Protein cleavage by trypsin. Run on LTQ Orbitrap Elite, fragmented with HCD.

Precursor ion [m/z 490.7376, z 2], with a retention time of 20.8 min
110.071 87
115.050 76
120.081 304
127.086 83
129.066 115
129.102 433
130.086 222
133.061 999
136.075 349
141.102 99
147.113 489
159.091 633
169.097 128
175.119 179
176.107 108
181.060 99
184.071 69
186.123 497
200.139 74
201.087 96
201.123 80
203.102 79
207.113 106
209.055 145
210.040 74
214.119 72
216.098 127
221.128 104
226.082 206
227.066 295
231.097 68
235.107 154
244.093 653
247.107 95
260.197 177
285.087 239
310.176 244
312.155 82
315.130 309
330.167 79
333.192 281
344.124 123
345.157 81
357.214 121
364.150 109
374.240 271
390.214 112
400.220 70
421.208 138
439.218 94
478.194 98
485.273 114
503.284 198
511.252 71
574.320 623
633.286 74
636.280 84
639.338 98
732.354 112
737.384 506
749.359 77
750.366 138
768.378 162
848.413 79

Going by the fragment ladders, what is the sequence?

With a charge of 2+, the precursor at m/z 490.7376 amounts to 979.461 Da as a neutral molecule.

The y series goes from the C-terminus, and its starting value is water plus a proton (19.018):
y1 147.113: +128.095 = K
y2 260.197: +113.084 = L/I
y3 374.240: +114.043 = N
y4 503.284: +129.044 = E
y5 574.320: +71.036 = A
y6 737.384: +163.064 = Y
Between the last y ion and the whole peptide (MH+): 243.08 = a gap that fits D + Q, or E + N, or G + W (order open)

Start at 1.007 (a proton) and follow the b series from the N-terminus:
b2 244.093: +243.086 = a gap that fits D + Q, or E + N, or G + W (order open)
b4 478.194: +234.101 = a gap that fits A + Y, or F + S, or H + P (order open)

Result: <gap 243.086>YAENLK, incomplete where a mass is shown. Read L as L or I.

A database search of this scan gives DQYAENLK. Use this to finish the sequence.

243.086 Da is DQ, whose residues add up to 243.086.
Calculated mass 979.461 Da; observed 979.461 Da.

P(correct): 99%
Fragment assignments: 147.11 y1 +K, 260.20 y2 +L, 374.24 y3 +N, 503.28 y4 +E, 574.32 y5 +A, 737.38 y6 +Y, 244.09 b2 +DQ, 478.19 b4 +YA, 129.10 y1-H2O, 130.09 y1-NH3, 357.21 y3-NH3, 485.27 y4-H2O, 848.41 y7-NH3, 226.08 b2-H2O, 227.07 b2-NH3, 216.10 a2, 315.13 internal-AEN, 364.15 internal-YAE, 136.08 imm(Y)